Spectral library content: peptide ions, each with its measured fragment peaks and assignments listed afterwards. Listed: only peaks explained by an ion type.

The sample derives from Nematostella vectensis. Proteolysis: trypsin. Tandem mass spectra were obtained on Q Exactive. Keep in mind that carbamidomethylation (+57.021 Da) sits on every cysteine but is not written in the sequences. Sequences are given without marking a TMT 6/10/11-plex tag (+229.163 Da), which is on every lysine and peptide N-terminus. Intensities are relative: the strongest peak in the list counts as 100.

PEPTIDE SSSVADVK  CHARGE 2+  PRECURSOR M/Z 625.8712
[
	230.17 | 91 "intact tag"
	289.21 | 9 "a1"
	317.20 | 23 "b1"
	376.24 | 6 "a2"
	376.27 | 42 "y1"
	404.23 | 15 "b2"
	463.27 | 7 "a3"
	473.25 | 4 "b3-H2O"
	475.34 | 92 "y2"
	491.26 | 25 "b3"
	562.34 | 12 "a4"
	572.32 | 5 "b4-H2O"
	590.33 | 21 "b4"
	590.37 | 14 "y3"
	633.37 | 2 "a5"
	661.37 | 10 "b5"
	661.41 | 21 "y4"
	758.38 | 3 "b6-H2O"
	760.47 | 8 "y5"
	776.40 | 100 "b6"
	847.51 | 9 "y6"
	875.46 | 18 "b7"
	934.54 | 13 "y7"
]
Est. probability: 99%

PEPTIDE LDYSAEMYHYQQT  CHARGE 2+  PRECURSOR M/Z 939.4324
[
	101.07 | 2 "immonium Q"
	102.05 | 3 "y1-H2O"
	104.05 | 12 "immonium M"
	110.07 | 100 "immonium H"
	120.07 | 2 "y1"
	136.08 | 34 "immonium Y"
	230.11 | 4 "y2-H2O"
	230.17 | 19 "intact tag"
	248.12 | 3 "y2"
	273.13 | 9 "YH-CO internal"
	292.13 | 6 "YQ internal"
	301.13 | 13 "YH internal"
	315.26 | 3 "a1"
	343.25 | 4 "b1"
	358.17 | 5 "y3-H2O"
	429.19 | 2 "HYQ internal"
	458.28 | 13 "b2"
	621.34 | 4 "b3"
	670.31 | 6 "b9^2+"
	708.37 | 6 "b4"
	761.40 | 2 "b5-H2O"
	779.41 | 7 "b5"
	880.46 | 4 "a6"
	908.45 | 30 "b6"
	1011.50 | 3 "a7"
	1039.49 | 29 "b7"
	1174.56 | 4 "a8"
	1202.55 | 22 "b8"
]
Est. probability: 99%